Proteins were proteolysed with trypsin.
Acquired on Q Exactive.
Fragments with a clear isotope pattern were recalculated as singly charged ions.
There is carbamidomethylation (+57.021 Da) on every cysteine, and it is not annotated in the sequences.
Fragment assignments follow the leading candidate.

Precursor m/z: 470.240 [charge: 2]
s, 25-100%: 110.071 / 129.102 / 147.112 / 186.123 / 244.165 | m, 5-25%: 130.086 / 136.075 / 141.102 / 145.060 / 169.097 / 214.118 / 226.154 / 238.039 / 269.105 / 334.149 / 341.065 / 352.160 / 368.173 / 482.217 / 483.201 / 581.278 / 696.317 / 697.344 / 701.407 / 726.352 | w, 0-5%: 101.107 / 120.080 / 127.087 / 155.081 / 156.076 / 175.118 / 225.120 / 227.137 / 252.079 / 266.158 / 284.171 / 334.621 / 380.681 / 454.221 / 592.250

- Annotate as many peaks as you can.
  147.11	y1
244.17	y2
726.35	y6
214.12	b2
482.22	b4
581.28	b5
696.32	b6
129.10	y1-18
130.09	y1-17
226.15	y2-18
227.14	y2-17
186.12	a2
454.22	a4
269.11	internal-MH
352.16	internal-HVD
368.17	internal-VMH
483.20	internal-MHVD
101.11	imm K
110.07	imm H

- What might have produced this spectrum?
  1. NVMHVDPK 0.98

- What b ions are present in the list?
  b2, b4, b5 and b6.